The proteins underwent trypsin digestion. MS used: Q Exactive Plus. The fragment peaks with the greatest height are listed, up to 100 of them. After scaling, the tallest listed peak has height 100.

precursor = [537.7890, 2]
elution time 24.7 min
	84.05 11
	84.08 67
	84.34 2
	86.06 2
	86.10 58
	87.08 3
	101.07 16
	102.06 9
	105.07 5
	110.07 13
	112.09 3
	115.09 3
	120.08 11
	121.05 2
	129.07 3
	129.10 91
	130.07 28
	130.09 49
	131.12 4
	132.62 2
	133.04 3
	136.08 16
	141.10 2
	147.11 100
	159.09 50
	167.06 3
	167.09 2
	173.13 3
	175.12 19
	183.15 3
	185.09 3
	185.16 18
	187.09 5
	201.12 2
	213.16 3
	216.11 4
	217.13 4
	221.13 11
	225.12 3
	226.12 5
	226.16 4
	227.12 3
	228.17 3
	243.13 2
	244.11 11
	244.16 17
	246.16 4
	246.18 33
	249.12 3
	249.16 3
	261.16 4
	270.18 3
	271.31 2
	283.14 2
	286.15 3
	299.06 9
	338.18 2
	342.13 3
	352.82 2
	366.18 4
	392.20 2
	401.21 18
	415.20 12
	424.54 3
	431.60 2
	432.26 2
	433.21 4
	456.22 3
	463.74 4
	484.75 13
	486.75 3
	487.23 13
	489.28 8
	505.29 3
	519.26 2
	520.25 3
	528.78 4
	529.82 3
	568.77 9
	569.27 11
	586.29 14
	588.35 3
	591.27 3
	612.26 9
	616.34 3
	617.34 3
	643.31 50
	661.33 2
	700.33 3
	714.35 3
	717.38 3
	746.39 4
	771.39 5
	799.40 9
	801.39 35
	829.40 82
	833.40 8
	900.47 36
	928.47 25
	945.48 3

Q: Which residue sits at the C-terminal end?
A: The residue is lysine (K).

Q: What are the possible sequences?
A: SRNEVGWVK, confident

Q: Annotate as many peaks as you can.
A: 84.05 immonium E-H2O, 84.08 immonium K-NH3, 102.06 immonium E, 112.09 immonium R-NH3, 129.10 y1-H2O, 130.09 y1-NH3, 147.11 y1, 159.09 immonium W, 227.12 b2-NH3, 228.17 y2-H2O, 246.18 y2, 415.20 b7++, 432.26 y3, 456.22 b8-NH3++, 487.23 b4, 489.28 y4, 528.78 parent-H2O++, 569.27 b5-NH3, 586.29 b5, 588.35 y5, 643.31 b6, 801.39 a7, 829.40 b7, 900.47 a8, 928.47 b8

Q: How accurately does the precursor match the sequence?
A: Taking 537.7882 as the calculated m/z, the error equals +1.5 ppm.